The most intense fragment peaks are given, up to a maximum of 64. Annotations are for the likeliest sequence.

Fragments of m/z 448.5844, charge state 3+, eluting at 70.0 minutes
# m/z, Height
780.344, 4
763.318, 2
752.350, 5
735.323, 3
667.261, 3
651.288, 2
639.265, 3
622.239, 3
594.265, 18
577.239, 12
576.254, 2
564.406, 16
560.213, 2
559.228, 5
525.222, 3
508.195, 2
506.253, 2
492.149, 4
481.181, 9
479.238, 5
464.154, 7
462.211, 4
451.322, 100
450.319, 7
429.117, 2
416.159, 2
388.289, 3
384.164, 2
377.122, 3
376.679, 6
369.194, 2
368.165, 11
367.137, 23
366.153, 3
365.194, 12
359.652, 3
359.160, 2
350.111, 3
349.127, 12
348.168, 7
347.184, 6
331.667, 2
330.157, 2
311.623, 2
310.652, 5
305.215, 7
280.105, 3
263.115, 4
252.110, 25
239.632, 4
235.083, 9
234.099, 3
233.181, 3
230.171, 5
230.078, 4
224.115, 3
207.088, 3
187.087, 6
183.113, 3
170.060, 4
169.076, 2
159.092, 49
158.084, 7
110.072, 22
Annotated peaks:
451.322,y1
564.406,y2
365.194,b3
479.238,b4
594.265,b5
780.344,b6
347.184,b3-18
348.168,b3-17
462.211,b4-17
576.254,b5-18
577.239,b5-17
763.318,b6-17
752.350,a6
224.115,NH-28 internal
230.078,ND internal
252.110,NH internal
366.153,NHN internal
367.137,HND internal
416.159,NDW internal
481.181,NHND internal
110.072,H immonium
159.092,W immonium
305.215,tag ion
Putative peptide: LNHNDWIK[TMTpro]
P(correct): 0.99
Chemical formula: C55[13C]7H95N15[15N]2O16
Precursor mass error: -0.3 ppm
Explained intensity: 67%
Backbone bonds with an ion: 5 of 7
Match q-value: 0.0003
Protein: V-type proton ATPase subunit C 1 (Atp6v1c1, Q9Z1G3)
Location: 192-199
Taxon: Mus musculus
Neutral mass: 1342.731 Da
Stretches of unproven order: L1-H3

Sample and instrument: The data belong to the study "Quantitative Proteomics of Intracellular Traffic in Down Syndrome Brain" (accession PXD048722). Sample source (organism): Mus musculus. The study asks whether chronic fluoxetine treatment in young adulthood changes the synaptic proteome of the cerebral cortex in the Ts65Dn Down syndrome mouse model compared with euploid littermates. Male trisomic and euploid mice received fluoxetine or water from 28 to 88 days of age (4 per group), and synaptic fractions were compared by multiplexed quantitative proteomics. The sample: strain: Ts65Dn x B6C3F1 offspring; material: cerebral cortex synaptic fraction; extract: Triton-insoluble synaptic fraction. Digest: trypsin. Source instrument: Orbitrap Fusion.